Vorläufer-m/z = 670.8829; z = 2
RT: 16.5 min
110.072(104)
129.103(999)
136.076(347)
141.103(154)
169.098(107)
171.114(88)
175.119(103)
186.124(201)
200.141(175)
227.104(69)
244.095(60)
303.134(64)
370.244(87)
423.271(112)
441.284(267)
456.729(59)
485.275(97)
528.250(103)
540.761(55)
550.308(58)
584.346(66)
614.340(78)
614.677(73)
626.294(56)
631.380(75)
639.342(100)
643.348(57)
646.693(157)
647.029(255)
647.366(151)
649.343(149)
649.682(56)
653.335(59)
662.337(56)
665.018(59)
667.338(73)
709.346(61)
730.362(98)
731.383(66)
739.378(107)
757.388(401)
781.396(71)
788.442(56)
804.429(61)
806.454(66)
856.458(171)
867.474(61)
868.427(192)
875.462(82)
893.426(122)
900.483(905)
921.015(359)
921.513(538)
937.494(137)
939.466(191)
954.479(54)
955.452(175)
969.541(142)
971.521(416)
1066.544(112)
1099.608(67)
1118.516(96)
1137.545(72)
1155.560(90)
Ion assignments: 175.119 is y1+ +R, 631.380 is y5+, 900.483 is y8+ +PGD, 971.521 is y9+ +A, 1099.608 is y10+ +K, 550.308 is y10++, 171.114 is b2+ +GL, 370.244 is b4+ +AK, 441.284 is b5+ +A, 423.271 is b5-H2O+
Assignment: GLAKAPGDTELLR (high, 98%)
Mods: none; Chemical formula: C58H101N17O19; Calculated mass: 1339.7460 Da; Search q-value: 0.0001; Protein's organism: Acididesulfobacillus acetoxydans; Residues whose order the peaks leave open: G1-L2, P6-D8, T9-L12
Likely co-fragmented peptide: KLGDGGMAYYSESGYREK (3+, m/z 670.98): 730.362 is b8+, 739.378 is y6+, 893.426 is b9+, 955.452 is y8+, 1118.516 is y9+

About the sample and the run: Sample organism: Acididesulfobacillus acetoxydans. Acididesulfobacillus acetoxydans, an acidophilic sulfate reducer, was grown with nitrate or sulfate as electron acceptor to find enzymes of dissimilatory nitrate reduction to ammonium. Comparative proteomics of four biological replicates per condition was performed. Sample conditions: strain: DSM 29876; material: cells; medium: anoxic basal medium with glycerol and yeast extract; time: mid-exponential phase; treatment: sulfate as electron acceptor (20 mM sulfate). Enzymatic digestion was performed using trypsin. Note that the data were acquired on Orbitrap Exploris 480 with HCD fragmentation.